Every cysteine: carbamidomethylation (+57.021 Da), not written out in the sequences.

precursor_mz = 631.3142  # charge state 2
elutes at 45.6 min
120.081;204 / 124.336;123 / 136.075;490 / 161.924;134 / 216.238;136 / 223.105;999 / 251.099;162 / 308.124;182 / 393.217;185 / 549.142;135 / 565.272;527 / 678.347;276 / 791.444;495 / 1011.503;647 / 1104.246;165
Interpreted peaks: 120.081 imm(F) | 136.075 imm(Y) | 223.105 a2 | 251.099 b2 | 308.124 b3 | 393.217 y3 | 565.272 y5 | 678.347 y6 | 791.444 y7 | 1011.503 y9
Plausible peptides:
1. SYGYLIGDFAR: 99%
Modifications: none
Molecular formula: C59H84N14O17
Monoisotopic mass: 1260.6139 Da
Mass error: -0.0 ppm
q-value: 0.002
Residues the ladder does not order: S1-Y2, G7-D8, F9-R11

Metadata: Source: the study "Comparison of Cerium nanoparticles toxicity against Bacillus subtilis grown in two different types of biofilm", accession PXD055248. Sample species: Bacillus subtilis. Cell pellets lysed in urea/CTAB buffer, proteins embedded in photopolymerised polyacrylamide plugs, reduced, alkylated, in-gel trypsin digestion; nanoLC C18 (nanoACQUITY) coupled to Q Exactive Plus, positive mode, top-10 data-dependent HCD. The protease here was trypsin.